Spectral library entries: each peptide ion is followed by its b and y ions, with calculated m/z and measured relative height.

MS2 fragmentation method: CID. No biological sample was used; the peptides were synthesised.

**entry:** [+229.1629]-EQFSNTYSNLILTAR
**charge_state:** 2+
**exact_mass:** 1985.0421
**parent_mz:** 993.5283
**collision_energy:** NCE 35
Mz:347.204 | int:9 | id:y3
Mz:359.213 | int:35 | id:b1
Mz:444.269 | int:2 | id:y8++
Mz:460.288 | int:31 | id:y4
Mz:487.271 | int:66 | id:b2
Mz:573.372 | int:19 | id:y5
Mz:576.325 | int:5 | id:y10++
Mz:633.346 | int:8 | id:y11++
Mz:634.340 | int:49 | id:b3
Mz:676.862 | int:4 | id:y12++
Mz:686.456 | int:14 | id:y6
Mz:721.372 | int:36 | id:b4
Mz:800.499 | int:16 | id:y7
Mz:814.426 | int:1 | id:y14++
Mz:835.415 | int:55 | id:b5
Mz:887.531 | int:48 | id:y8
Mz:936.462 | int:46 | id:b6
Mz:1050.594 | int:55 | id:y9
Mz:1099.526 | int:39 | id:b7
Mz:1151.642 | int:52 | id:y10
Mz:1186.558 | int:20 | id:b8
Mz:1265.685 | int:49 | id:y11
Mz:1300.601 | int:39 | id:b9
Mz:1352.717 | int:100 | id:y12
Mz:1413.685 | int:47 | id:b10
Mz:1499.785 | int:68 | id:y13
Mz:1526.769 | int:44 | id:b11
Mz:1627.844 | int:52 | id:y14
Mz:1639.853 | int:23 | id:b12
Mz:1740.901 | int:7 | id:b13
Mz:1811.938 | int:14 | id:b14
$$$$

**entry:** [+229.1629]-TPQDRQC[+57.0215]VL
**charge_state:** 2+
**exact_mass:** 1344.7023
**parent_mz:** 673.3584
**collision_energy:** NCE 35
Mz:231.170 | int:2 | id:y2
Mz:331.218 | int:47 | id:b1
Mz:391.201 | int:1 | id:y3
Mz:414.232 | int:10 | id:b5++
Mz:428.271 | int:3 | id:b2
Mz:478.262 | int:6 | id:b6++
Mz:508.253 | int:3 | id:y8++
Mz:519.260 | int:2 | id:y4
Mz:556.329 | int:12 | id:b3
Mz:558.277 | int:39 | id:b7++
Mz:607.811 | int:57 | id:b8++
Mz:675.361 | int:2 | id:y5
Mz:790.388 | int:5 | id:y6
Mz:827.457 | int:5 | id:b5
Mz:918.446 | int:3 | id:y7
Mz:955.516 | int:1 | id:b6
Mz:1015.499 | int:100 | id:y8
$$$$

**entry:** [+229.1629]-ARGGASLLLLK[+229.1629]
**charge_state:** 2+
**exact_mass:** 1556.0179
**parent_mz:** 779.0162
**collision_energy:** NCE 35
Mz:301.207 | int:8 | id:b1
Mz:376.276 | int:100 | id:y1
Mz:414.810 | int:24 | id:y5++
Mz:421.756 | int:5 | id:b7++
Mz:457.308 | int:22 | id:b2
Mz:458.326 | int:2 | id:y6++
Mz:478.298 | int:22 | id:b8++
Mz:489.360 | int:71 | id:y2
Mz:514.330 | int:4 | id:b3
Mz:534.840 | int:34 | id:b9++
Mz:571.351 | int:3 | id:b4
Mz:591.382 | int:13 | id:b10++
Mz:602.444 | int:49 | id:y3
Mz:628.916 | int:12 | id:y10++
Mz:642.388 | int:5 | id:b5
Mz:715.528 | int:31 | id:y4
Mz:729.421 | int:7 | id:b6
Mz:828.612 | int:13 | id:y5
Mz:842.505 | int:19 | id:b7
Mz:915.644 | int:12 | id:y6
Mz:955.589 | int:41 | id:b8
Mz:986.681 | int:5 | id:y7
Mz:1043.703 | int:17 | id:y8
Mz:1068.673 | int:59 | id:b9
Mz:1100.724 | int:53 | id:y9
Mz:1181.757 | int:87 | id:b10
Mz:1256.825 | int:4 | id:y10
$$$$

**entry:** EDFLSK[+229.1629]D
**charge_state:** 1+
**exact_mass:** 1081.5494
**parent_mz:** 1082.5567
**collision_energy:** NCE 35
Mz:392.145 | int:2 | id:b3
Mz:491.303 | int:9 | id:y2
Mz:505.229 | int:2 | id:b4
Mz:578.335 | int:30 | id:y3
Mz:691.419 | int:11 | id:y4
Mz:838.487 | int:100 | id:y5
Mz:949.519 | int:4 | id:b6
Mz:953.514 | int:11 | id:y6
$$$$

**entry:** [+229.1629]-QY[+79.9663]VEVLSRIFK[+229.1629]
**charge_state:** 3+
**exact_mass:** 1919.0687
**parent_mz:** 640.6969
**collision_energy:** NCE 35
Mz:358.229 | int:5 | id:b1
Mz:376.276 | int:31 | id:y1
Mz:396.768 | int:5 | id:y4++
Mz:440.284 | int:28 | id:y5++
Mz:496.826 | int:56 | id:y6++
Mz:523.344 | int:40 | id:y2
Mz:546.361 | int:100 | id:y7++
Mz:601.258 | int:9 | id:b2
Mz:610.882 | int:10 | id:y8++
Mz:636.428 | int:6 | id:y3
Mz:642.831 | int:2 | id:b8++
Mz:660.416 | int:7 | id:y9++
Mz:699.373 | int:6 | id:b9++
Mz:700.327 | int:13 | id:b3
Mz:772.907 | int:9 | id:b10++
Mz:781.931 | int:12 | id:y10++
Mz:792.529 | int:2 | id:y4
Mz:829.369 | int:49 | id:b4
Mz:879.561 | int:3 | id:y5
Mz:928.438 | int:31 | id:b5
Mz:992.645 | int:2 | id:y6
Mz:1041.522 | int:16 | id:b6
$$$$

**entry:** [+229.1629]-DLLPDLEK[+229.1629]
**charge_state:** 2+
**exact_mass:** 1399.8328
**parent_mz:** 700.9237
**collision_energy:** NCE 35
Mz:345.197 | int:21 | id:b1
Mz:376.276 | int:14 | id:y1
Mz:458.281 | int:38 | id:b2
Mz:505.318 | int:6 | id:y2
Mz:571.365 | int:73 | id:b3
Mz:618.402 | int:53 | id:y3
Mz:668.418 | int:1 | id:b4
Mz:733.429 | int:3 | id:y4
Mz:783.445 | int:40 | id:b5
Mz:830.482 | int:100 | id:y5
Mz:896.529 | int:4 | id:b6
Mz:943.566 | int:14 | id:y6
Mz:1025.572 | int:9 | id:b7
Mz:1056.650 | int:10 | id:y7
$$$$

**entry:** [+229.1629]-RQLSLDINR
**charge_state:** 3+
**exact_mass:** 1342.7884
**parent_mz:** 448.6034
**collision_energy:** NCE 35
Mz:175.119 | int:5 | id:y1
Mz:193.639 | int:2 | id:b1++
Mz:201.627 | int:1 | id:y3++
Mz:257.669 | int:3 | id:b2++
Mz:289.162 | int:2 | id:y2
Mz:314.211 | int:2 | id:b3++
Mz:357.727 | int:3 | id:b4++
Mz:386.271 | int:4 | id:b1
Mz:402.246 | int:29 | id:y3
Mz:414.269 | int:4 | id:b5++
Mz:471.782 | int:100 | id:b6++
Mz:517.273 | int:12 | id:y4
Mz:528.324 | int:7 | id:b7++
Mz:585.346 | int:25 | id:b8++
Mz:630.357 | int:7 | id:y5
Mz:717.389 | int:5 | id:y6
Mz:830.473 | int:2 | id:y7
$$$$

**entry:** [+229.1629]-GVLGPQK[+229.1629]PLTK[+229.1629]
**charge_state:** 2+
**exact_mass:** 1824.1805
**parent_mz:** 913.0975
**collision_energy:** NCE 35
Mz:287.192 | int:11 | id:b1
Mz:376.276 | int:13 | id:y1
Mz:386.260 | int:27 | id:b2
Mz:477.323 | int:14 | id:y2
Mz:499.344 | int:33 | id:b3
Mz:522.863 | int:5 | id:y5++
Mz:556.366 | int:28 | id:b4
Mz:569.871 | int:13 | id:b7++
Mz:590.407 | int:2 | id:y3
Mz:618.397 | int:3 | id:b8++
Mz:635.418 | int:12 | id:y7++
Mz:653.418 | int:2 | id:b5
Mz:663.929 | int:23 | id:y8++
Mz:674.939 | int:6 | id:b9++
Mz:687.460 | int:100 | id:y4
Mz:720.471 | int:37 | id:y9++
Mz:725.463 | int:14 | id:b10++
Mz:770.005 | int:13 | id:y10++
Mz:781.477 | int:16 | id:b6
Mz:1044.718 | int:17 | id:y5
Mz:1138.735 | int:49 | id:b7
Mz:1172.777 | int:4 | id:y6
Mz:1235.788 | int:2 | id:b8
Mz:1269.829 | int:26 | id:y7
Mz:1326.851 | int:55 | id:y8
Mz:1348.872 | int:10 | id:b9
Mz:1439.935 | int:22 | id:y9
Mz:1449.919 | int:10 | id:b10
Mz:1539.003 | int:2 | id:y10
$$$$

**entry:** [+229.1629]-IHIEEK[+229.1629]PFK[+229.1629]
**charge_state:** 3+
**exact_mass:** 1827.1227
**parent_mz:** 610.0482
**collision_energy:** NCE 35
Mz:343.254 | int:36 | id:b1
Mz:376.276 | int:21 | id:y1
Mz:480.313 | int:29 | id:b2
Mz:489.331 | int:64 | id:y4++
Mz:553.852 | int:50 | id:y5++
Mz:593.397 | int:21 | id:b3
Mz:618.374 | int:29 | id:y6++
Mz:620.397 | int:71 | id:y3
Mz:674.916 | int:50 | id:y7++
Mz:722.440 | int:21 | id:b4
Mz:726.934 | int:7 | id:b8++
Mz:743.445 | int:100 | id:y8++
Mz:851.482 | int:36 | id:b5
$$$$

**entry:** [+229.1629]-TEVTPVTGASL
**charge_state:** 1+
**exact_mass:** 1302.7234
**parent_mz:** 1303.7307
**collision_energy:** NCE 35
Mz:448.240 | int:2 | id:y5
Mz:460.260 | int:33 | id:b2
Mz:559.329 | int:40 | id:b3
Mz:644.361 | int:15 | id:y7
Mz:660.377 | int:100 | id:b4
Mz:745.409 | int:6 | id:y8
Mz:757.429 | int:4 | id:b5
Mz:856.498 | int:68 | id:b6
Mz:957.545 | int:38 | id:b7
Mz:973.520 | int:1 | id:y10
Mz:1014.567 | int:32 | id:b8
Mz:1085.604 | int:91 | id:b9
Mz:1172.636 | int:57 | id:b10
$$$$

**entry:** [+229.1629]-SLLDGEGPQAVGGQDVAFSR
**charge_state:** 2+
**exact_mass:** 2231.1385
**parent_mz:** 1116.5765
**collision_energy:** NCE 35
Mz:317.202 | int:2 | id:b1
Mz:409.219 | int:1 | id:y3
Mz:430.286 | int:10 | id:b2
Mz:480.257 | int:5 | id:y4
Mz:543.370 | int:10 | id:b3
Mz:579.325 | int:27 | id:y5
Mz:658.397 | int:94 | id:b4
Mz:694.352 | int:3 | id:y6
Mz:715.419 | int:6 | id:b5
Mz:822.410 | int:2 | id:y7
Mz:844.461 | int:28 | id:b6
Mz:845.395 | int:7 | id:y17++
Mz:879.432 | int:5 | id:y8
Mz:901.483 | int:11 | id:b7
Mz:936.453 | int:32 | id:y9
Mz:998.536 | int:1 | id:b8
Mz:1035.522 | int:12 | id:y10
Mz:1106.559 | int:5 | id:y11
Mz:1126.594 | int:5 | id:b9
Mz:1197.631 | int:13 | id:b10
Mz:1234.617 | int:1 | id:y12
Mz:1296.700 | int:22 | id:b11
Mz:1331.670 | int:12 | id:y13
Mz:1353.721 | int:3 | id:b12
Mz:1388.692 | int:38 | id:y14
Mz:1410.743 | int:1 | id:b13
Mz:1517.734 | int:3 | id:y15
Mz:1538.801 | int:4 | id:b14
Mz:1574.756 | int:100 | id:y16
Mz:1653.828 | int:18 | id:b15
Mz:1689.783 | int:10 | id:y17
Mz:1752.897 | int:5 | id:b16
Mz:1802.867 | int:4 | id:y18
Mz:1823.934 | int:3 | id:b17
Mz:1915.951 | int:2 | id:y19
Mz:1971.002 | int:2 | id:b18
$$$$

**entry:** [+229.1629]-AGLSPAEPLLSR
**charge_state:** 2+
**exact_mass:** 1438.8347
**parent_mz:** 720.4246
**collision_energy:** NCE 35
Mz:262.151 | int:1 | id:y2
Mz:301.207 | int:11 | id:b1
Mz:357.711 | int:1 | id:y6++
Mz:358.229 | int:18 | id:b2
Mz:375.235 | int:2 | id:y3
Mz:471.313 | int:33 | id:b3
Mz:558.345 | int:45 | id:b4
Mz:585.372 | int:100 | id:y5
Mz:655.398 | int:1 | id:b5
Mz:714.414 | int:1 | id:y6
Mz:726.435 | int:6 | id:b6
Mz:785.452 | int:3 | id:y7
Mz:855.477 | int:89 | id:b7
Mz:882.504 | int:45 | id:y8
Mz:952.530 | int:2 | id:b8
Mz:969.536 | int:38 | id:y9
Mz:1065.614 | int:10 | id:b9
Mz:1082.620 | int:7 | id:y10
Mz:1139.642 | int:26 | id:y11
Mz:1178.698 | int:7 | id:b10
Mz:1265.730 | int:7 | id:b11
$$$$

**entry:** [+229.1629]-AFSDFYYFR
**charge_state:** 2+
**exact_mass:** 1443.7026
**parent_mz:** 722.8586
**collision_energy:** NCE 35
Mz:301.207 | int:10 | id:b1
Mz:322.187 | int:2 | id:y2
Mz:448.276 | int:6 | id:b2
Mz:485.251 | int:3 | id:y3
Mz:499.224 | int:1 | id:y7++
Mz:535.308 | int:4 | id:b3
Mz:648.314 | int:3 | id:y4
Mz:650.335 | int:89 | id:b4
Mz:795.382 | int:100 | id:y5
Mz:797.403 | int:17 | id:b5
Mz:910.409 | int:4 | id:y6
Mz:960.466 | int:24 | id:b6
Mz:997.441 | int:7 | id:y7
Mz:1123.530 | int:15 | id:b7
Mz:1144.510 | int:12 | id:y8
Mz:1270.598 | int:8 | id:b8
$$$$

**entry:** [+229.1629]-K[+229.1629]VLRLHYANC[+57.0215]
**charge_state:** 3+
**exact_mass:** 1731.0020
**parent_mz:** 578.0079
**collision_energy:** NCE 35
Mz:179.048 | int:7 | id:y1
Mz:293.091 | int:7 | id:y2
Mz:294.218 | int:3 | id:b1++
Mz:343.752 | int:3 | id:b2++
Mz:364.129 | int:2 | id:y3
Mz:400.294 | int:3 | id:b3++
Mz:467.222 | int:2 | id:y7++
Mz:478.344 | int:8 | id:b4++
Mz:527.192 | int:12 | id:y4
Mz:534.887 | int:5 | id:b5++
Mz:587.428 | int:2 | id:b1
Mz:603.416 | int:32 | id:b6++
Mz:664.251 | int:3 | id:y5
Mz:684.948 | int:22 | id:b7++
Mz:686.497 | int:2 | id:b2
Mz:720.466 | int:53 | id:b8++
Mz:777.335 | int:100 | id:y6
$$$$